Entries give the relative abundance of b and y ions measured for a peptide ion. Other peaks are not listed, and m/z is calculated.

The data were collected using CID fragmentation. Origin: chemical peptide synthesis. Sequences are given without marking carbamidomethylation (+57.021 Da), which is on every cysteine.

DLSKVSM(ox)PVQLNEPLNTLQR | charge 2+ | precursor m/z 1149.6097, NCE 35
416.262 / 5 [y3],
444.245 / 5 [b4],
517.309 / 9 [y4],
543.314 / 16 [b5],
630.346 / 8 [b6],
631.352 / 8 [y5],
663.362 / 3 [y11++],
729.369 / 1 [b13++],
744.436 / 3 [y6],
761.423 / 2 [y13++],
777.381 / 11 [b7],
834.437 / 2 [b15++],
841.489 / 70 [y7],
874.434 / 4 [b8],
878.457 / 1 [y15++],
891.459 / 5 [b16++],
927.991 / 1 [y16++],
970.532 / 21 [y8],
973.502 / 11 [b9],
992.038 / 13 [y17++],
998.525 / 5 [b18++],
1035.554 / 17 [y18++],
1062.554 / 4 [b19++],
1084.575 / 37 [y9],
1101.561 / 20 [b10],
1197.659 / 34 [y10],
1214.645 / 4 [b11],
1325.717 / 24 [y11],
1328.688 / 5 [b12],
1424.786 / 2 [y12],
1457.730 / 23 [b13],
1521.838 / 100 [y13],
1554.783 / 2 [b14],
1667.867 / 6 [b15],
1668.874 / 7 [y14],
1755.906 / 20 [y15],
1781.910 / 5 [b16],
1854.974 / 4 [y16],
1882.958 / 1 [b17]

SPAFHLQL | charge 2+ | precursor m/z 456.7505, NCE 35
132.102 / 4 [y1],
185.092 / 15 [b2],
256.129 / 9 [b3],
260.160 / 6 [y2],
327.174 / 1 [b6++],
329.190 / 1 [y5++],
364.708 / 7 [y6++],
373.245 / 14 [y3],
391.203 / 100 [b7++],
403.198 / 4 [b4],
413.235 / 51 [y7++],
510.303 / 7 [y4],
540.257 / 9 [b5],
653.341 / 18 [b6],
657.372 / 17 [y5],
728.409 / 37 [y6],
781.399 / 33 [b7],
825.462 / 1 [y7]

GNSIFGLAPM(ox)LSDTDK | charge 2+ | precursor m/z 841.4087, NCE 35
259.104 / 1 [b3],
262.140 / 1 [y2],
363.187 / 2 [y3],
372.188 / 3 [b4],
461.713 / 1 [y8++],
478.214 / 3 [y4],
497.232 / 1 [y9++],
519.256 / 2 [b5],
553.774 / 1 [y10++],
565.246 / 6 [y5],
576.278 / 1 [b6],
582.284 / 1 [y11++],
655.818 / 6 [y12++],
678.330 / 3 [y6],
689.362 / 7 [b7],
712.361 / 3 [y13++],
755.877 / 4 [y14++],
760.399 / 15 [b8],
825.366 / 2 [y7],
857.452 / 1 [b9],
922.419 / 100 [y8],
993.456 / 73 [y9],
1004.487 / 2 [b10],
1106.540 / 10 [y10],
1117.571 / 4 [b11],
1163.561 / 40 [y11],
1204.603 / 2 [b12],
1310.630 / 33 [y12],
1319.630 / 2 [b13],
1420.678 / 1 [b14],
1423.714 / 1 [y13],
1510.746 / 1 [y14],
1535.705 / 2 [b15]

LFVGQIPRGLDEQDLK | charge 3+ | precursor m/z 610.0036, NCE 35
188.116 / 1 [y3++],
252.145 / 1 [y4++],
260.197 / 1 [y2],
261.160 / 7 [b2],
316.666 / 1 [y5++],
360.228 / 2 [b3],
374.180 / 1 [y6++],
375.224 / 1 [y3],
417.250 / 1 [b4],
430.722 / 1 [y7++],
456.277 / 1 [b8++],
484.787 / 1 [b9++],
503.282 / 1 [y4],
537.283 / 1 [y9++],
541.329 / 1 [b10++],
545.308 / 1 [b5],
585.809 / 3 [y10++],
632.325 / 1 [y5],
642.351 / 2 [y11++],
658.392 / 1 [b6],
663.364 / 1 [b12++],
706.381 / 2 [y12++],
727.394 / 1 [b13++],
734.891 / 28 [y13++],
747.352 / 1 [y6],
755.445 / 1 [b7],
784.426 / 100 [y14++],
784.907 / 100 [b14++],
841.449 / 1 [b15++],
857.960 / 7 [y15++],
860.436 / 1 [y7],
911.546 / 1 [b8],
917.457 / 1 [y8],
968.568 / 1 [b9],
1073.559 / 1 [y9],
1170.611 / 1 [y10]

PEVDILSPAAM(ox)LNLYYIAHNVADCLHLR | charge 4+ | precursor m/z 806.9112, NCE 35
227.103 / 1 [b2],
233.464 / 1 [y5+++],
288.203 / 2 [y2],
295.485 / 1 [y7+++],
326.171 / 7 [b3],
328.508 / 2 [y8+++],
349.692 / 3 [y5++],
366.522 / 1 [y9+++],
407.205 / 3 [y6++],
412.208 / 1 [y10+++],
425.262 / 2 [y3],
435.888 / 1 [y11+++],
441.198 / 15 [b4],
442.724 / 4 [y7++],
473.582 / 1 [y12+++],
492.258 / 1 [y8++],
538.346 / 4 [y4],
554.282 / 14 [b5],
617.809 / 4 [y10++],
619.986 / 3 [y15+++],
653.328 / 5 [y11++],
658.000 / 2 [y16+++],
667.366 / 30 [b6],
695.695 / 7 [y17+++],
698.377 / 12 [y5],
709.870 / 7 [y12++],
744.707 / 12 [y18+++],
754.398 / 37 [b7],
791.401 / 50 [y13++],
792.065 / 20 [y20+++],
813.404 / 10 [y6],
824.416 / 100 [y21+++],
851.451 / 1 [b8],
872.933 / 55 [y14++],
884.441 / 21 [y7],
891.121 / 29 [y23+++],
922.488 / 10 [b9],
928.816 / 8 [y24+++],
929.475 / 23 [y15++],
983.509 / 5 [y8],
986.497 / 54 [y16++],
993.525 / 6 [b10],
1000.181 / 5 [y26+++],
1043.039 / 38 [y17++],
1043.195 / 38 [y27+++],
1064.543 / 2 [b19++],
1097.552 / 4 [y9],
1116.556 / 21 [y18++],
1121.564 / 6 [b20++],
1140.561 / 7 [b11],
1152.075 / 20 [y19++],
1171.099 / 3 [b21++],
1187.593 / 4 [y20++],
1206.617 / 1 [b22++],
1236.120 / 22 [y21++],
1253.645 / 3 [b12],
1279.636 / 7 [y22++],
1305.648 / 1 [y11],
1336.178 / 2 [y23++],
1344.146 / 1 [b24++],
1367.688 / 1 [b13],
1392.720 / 1 [y24++],
1418.732 / 1 [y12],
1450.233 / 1 [y25++],
1469.217 / 1 [b26++],
1480.772 / 1 [b14],
1581.795 / 1 [y13],
1643.835 / 1 [b15],
1806.898 / 1 [b16]

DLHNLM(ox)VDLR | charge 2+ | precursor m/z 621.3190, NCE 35
175.119 / 1 [y1],
229.118 / 1 [b2],
288.203 / 100 [y2],
297.156 / 1 [b5++],
325.171 / 1 [y5++],
366.177 / 17 [b3],
370.673 / 1 [b6++],
381.713 / 1 [y6++],
403.230 / 6 [y3],
420.208 / 1 [b7++],
480.220 / 10 [b4],
502.298 / 6 [y4],
507.263 / 64 [y8++],
534.263 / 1 [b9++],
563.805 / 36 [y9++],
593.304 / 17 [b5],
649.334 / 15 [y5],
740.340 / 6 [b6],
762.418 / 19 [y6],
839.408 / 9 [b7],
876.461 / 44 [y7],
954.435 / 77 [b8],
1013.520 / 3 [y8],
1067.519 / 3 [b9],
1126.604 / 1 [y9]

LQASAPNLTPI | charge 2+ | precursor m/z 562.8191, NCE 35
229.155 / 50 [y2],
242.150 / 2 [b2],
313.187 / 2 [b3],
330.202 / 18 [y3],
400.219 / 5 [b4],
443.286 / 3 [y4],
471.256 / 26 [b5],
557.329 / 1 [y5],
568.309 / 1 [b6],
654.382 / 38 [y6],
682.352 / 3 [b7],
725.419 / 8 [y7],
795.436 / 24 [b8],
812.451 / 4 [y8],
883.488 / 1 [y9],
896.484 / 100 [b9],
993.536 / 1 [b10],
1011.547 / 1 [y10]

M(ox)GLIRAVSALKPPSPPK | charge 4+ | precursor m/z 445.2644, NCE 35
147.113 / 3 [y1],
171.113 / 2 [y3++],
205.064 / 7 [b2],
244.166 / 2 [y2],
263.155 / 2 [y5++],
288.516 / 1 [y8+++],
294.170 / 5 [b5++],
311.682 / 58 [y6++],
318.148 / 11 [b3],
329.689 / 7 [b6++],
341.206 / 12 [y10+++],
341.218 / 12 [y3],
374.229 / 6 [y11+++],
375.729 / 4 [y7++],
379.223 / 13 [b7++],
386.234 / 3 [b11+++],
418.585 / 21 [b12+++],
422.739 / 16 [b8++],
428.250 / 13 [y4],
431.232 / 15 [b4],
432.271 / 14 [y8++],
449.942 / 3 [y13+++],
450.936 / 1 [b13+++],
458.258 / 7 [b9++],
467.790 / 11 [y9++],
479.946 / 4 [b14+++],
487.636 / 92 [y14+++],
511.306 / 100 [y10++],
512.297 / 10 [b15+++],
514.800 / 4 [b10++],
525.303 / 43 [y5],
525.331 / 43 [y15+++],
544.338 / 60 [y16+++],
544.648 / 60 [b16+++],
560.840 / 9 [y11++],
587.333 / 3 [b5],
596.358 / 7 [y12++],
622.356 / 27 [y6],
627.374 / 4 [b12++],
658.370 / 5 [b6],
674.409 / 1 [y13++],
719.416 / 3 [b14++],
750.451 / 2 [y7],
757.439 / 4 [b7],
787.493 / 1 [y15++],
816.469 / 1 [b16++],
844.471 / 1 [b8],
863.535 / 1 [y8],
915.508 / 3 [b9],
1021.604 / 1 [y10],
1028.592 / 6 [b10]

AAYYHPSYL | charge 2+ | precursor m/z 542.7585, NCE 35
295.165 / 10 [y2],
303.637 / 1 [b5++],
306.145 / 12 [b3],
308.658 / 1 [y5++],
352.164 / 1 [b6++],
382.197 / 1 [y3],
390.190 / 1 [y6++],
395.680 / 1 [b7++],
469.208 / 5 [b4],
479.250 / 44 [y4],
507.240 / 10 [y8++],
606.267 / 37 [b5],
616.309 / 19 [y5],
703.320 / 1 [b6],
779.372 / 50 [y6],
790.352 / 14 [b7],
942.436 / 100 [y7],
953.415 / 46 [b8],
1013.473 / 6 [y8]

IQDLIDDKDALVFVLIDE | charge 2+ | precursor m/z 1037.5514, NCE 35
357.177 / 1 [b3],
376.171 / 1 [y3],
470.261 / 2 [b4],
489.255 / 6 [y4],
564.283 / 2 [b10++],
583.345 / 4 [b5],
588.324 / 8 [y5],
631.356 / 3 [y11++],
670.359 / 2 [b12++],
698.372 / 4 [b6],
735.392 / 15 [y6],
743.893 / 9 [b13++],
746.383 / 1 [y13++],
793.427 / 48 [b14++],
802.924 / 3 [y14++],
813.399 / 3 [b7],
834.461 / 9 [y7],
849.969 / 21 [b15++],
859.467 / 1 [y15++],
906.511 / 100 [b16++],
941.494 / 2 [b8],
947.545 / 3 [y8],
964.025 / 13 [b17++],
1018.582 / 2 [y9],
1056.521 / 2 [b9],
1127.558 / 4 [b10],
1240.642 / 9 [b11],
1339.710 / 32 [b12],
1376.731 / 3 [y12],
1486.779 / 8 [b13],
1491.758 / 2 [y13],
1585.847 / 13 [b14],
1604.842 / 2 [y14],
1698.931 / 2 [b15],
1717.926 / 1 [y15],
1832.953 / 12 [y16]

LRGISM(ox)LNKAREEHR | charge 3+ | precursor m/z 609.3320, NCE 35
175.119 / 4 [y1],
221.114 / 1 [y3++],
270.192 / 3 [b2],
312.178 / 34 [y2],
363.686 / 1 [y5++],
394.228 / 1 [b7++],
399.204 / 1 [y6++],
440.298 / 1 [b4],
441.220 / 4 [y3],
451.250 / 2 [b8++],
463.252 / 3 [y7++],
515.297 / 7 [b9++],
527.330 / 7 [b5],
570.263 / 4 [y4],
576.815 / 35 [y9++],
628.866 / 2 [b11++],
650.333 / 1 [y10++],
674.365 / 1 [b6],
693.388 / 10 [b12++],
693.849 / 10 [y11++],
726.364 / 69 [y5],
750.391 / 5 [y12++],
757.909 / 100 [b13++],
778.902 / 19 [y13++],
787.449 / 2 [b7],
797.401 / 1 [y6],
826.438 / 47 [b14++],
901.492 / 1 [b8],
925.496 / 1 [y7],
1029.587 / 1 [b9],
1100.625 / 1 [b10]